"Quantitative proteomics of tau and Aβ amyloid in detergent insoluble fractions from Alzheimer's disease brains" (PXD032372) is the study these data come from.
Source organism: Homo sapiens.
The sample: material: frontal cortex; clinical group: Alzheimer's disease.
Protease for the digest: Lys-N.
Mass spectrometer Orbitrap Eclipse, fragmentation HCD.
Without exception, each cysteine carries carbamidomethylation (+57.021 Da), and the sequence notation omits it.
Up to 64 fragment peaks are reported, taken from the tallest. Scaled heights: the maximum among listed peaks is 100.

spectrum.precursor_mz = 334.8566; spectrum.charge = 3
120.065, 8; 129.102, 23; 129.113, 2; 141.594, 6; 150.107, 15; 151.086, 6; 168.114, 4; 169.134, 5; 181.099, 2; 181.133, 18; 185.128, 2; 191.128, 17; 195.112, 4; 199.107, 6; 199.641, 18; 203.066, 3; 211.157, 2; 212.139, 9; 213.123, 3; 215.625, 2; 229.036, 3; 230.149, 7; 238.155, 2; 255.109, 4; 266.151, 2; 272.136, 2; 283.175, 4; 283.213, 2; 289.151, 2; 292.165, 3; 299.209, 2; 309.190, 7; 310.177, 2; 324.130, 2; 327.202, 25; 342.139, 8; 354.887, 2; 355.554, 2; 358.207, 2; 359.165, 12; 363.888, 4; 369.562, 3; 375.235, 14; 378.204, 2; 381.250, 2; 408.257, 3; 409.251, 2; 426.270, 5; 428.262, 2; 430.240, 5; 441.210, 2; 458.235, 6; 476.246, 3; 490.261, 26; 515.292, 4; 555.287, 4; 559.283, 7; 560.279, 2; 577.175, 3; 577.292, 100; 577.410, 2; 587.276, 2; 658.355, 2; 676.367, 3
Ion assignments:
| m/z | ion |
|---|---|
| 120.065 | y1 |
| 129.113 | immonium R |
| 181.099 | TP-H2O internal |
| 199.107 | TP internal |
| 203.066 | SD internal |
| 212.139 | b2-H2O |
| 213.123 | b2-NH3 |
| 230.149 | b2 |
| 272.136 | DR internal |
| 289.151 | y5²⁺ |
| 299.209 | a3 |
| 309.190 | b3-H2O |
| 310.177 | b3-NH3 |
| 327.202 | b3 |
| 358.207 | y3-NH3 |
| 359.165 | SDR internal |
| 375.235 | y3 |
| 378.204 | y7-H2O²⁺ |
| 408.257 | b4-H2O |
| 426.270 | b4 |
| 458.235 | VSDR internal |
| 490.261 | y4 |
| 555.287 | PVSDR internal |
| 559.283 | y5-H2O |
| 577.292 | y5 |
| 658.355 | y6-H2O |
Peptide call: KTPVSDRVT, 0.99
Formula: C42H75N13O15
Calculated monoisotopic mass: 1001.5506 Da
Bonds covered: 6 of 8
Taxon: Homo sapiens
Observed mass: 1001.548 Da